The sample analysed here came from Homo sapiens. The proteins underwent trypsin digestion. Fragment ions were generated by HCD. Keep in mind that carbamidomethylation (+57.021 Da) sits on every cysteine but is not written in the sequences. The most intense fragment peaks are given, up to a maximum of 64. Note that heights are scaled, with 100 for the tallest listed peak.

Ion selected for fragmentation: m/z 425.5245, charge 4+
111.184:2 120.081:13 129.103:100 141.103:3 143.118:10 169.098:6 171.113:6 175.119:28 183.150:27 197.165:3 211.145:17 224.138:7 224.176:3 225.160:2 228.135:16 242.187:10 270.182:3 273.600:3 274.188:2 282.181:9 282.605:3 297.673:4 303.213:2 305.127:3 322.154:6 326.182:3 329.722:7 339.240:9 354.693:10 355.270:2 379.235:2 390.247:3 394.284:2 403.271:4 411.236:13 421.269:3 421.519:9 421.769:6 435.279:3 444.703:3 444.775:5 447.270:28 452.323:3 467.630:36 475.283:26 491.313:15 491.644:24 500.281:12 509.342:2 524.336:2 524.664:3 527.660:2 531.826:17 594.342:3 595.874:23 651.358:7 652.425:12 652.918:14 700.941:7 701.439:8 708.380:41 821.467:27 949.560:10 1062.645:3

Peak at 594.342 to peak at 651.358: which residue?
Gap of 57.016 observed, consistent with residue mass 57.021 for glycine (G).

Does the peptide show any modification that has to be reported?
None.

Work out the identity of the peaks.
- y1, 175.119
- y2, 303.213
- y3, 390.247
- y4, 447.270
- y4++, 224.138
- y5, 594.342
- y5++, 297.673
- y6, 651.358
- y6++, 326.182
- y7, 708.380
- y7++, 354.693
- y8, 821.467
- y8++, 411.236
- y9, 949.560
- y9++, 475.283
- y10, 1062.645
- y10++, 531.826
- y11++, 595.874
- y12+++, 435.279
- y13++, 700.941
- y13+++, 467.630
- y14+++, 491.313
- y15+++, 524.336
- b5, 509.342
- b2-NH3, 211.145
- b3-NH3, 282.181
- b3-H2O++, 141.103
- b4-NH3, 379.235
- precursor-NH3++++, 421.269
- int(VA-CO), 143.118
- int(AP), 169.098
- int(VA), 171.113
- int(LGG), 228.135
- int(LK), 242.187
- int(PLK), 339.240
- int(LKI), 355.270
- int(PLKI), 452.323
- imm F, 120.081
- y14+++ isotope, 491.644
- y13++ isotope, 701.439

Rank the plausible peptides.
KVAPLKIKLGGFGSKR (99%)

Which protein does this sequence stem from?
Chromodomain-helicase-DNA-binding protein 4 (CHD4, Q14839), residues 290 to 305.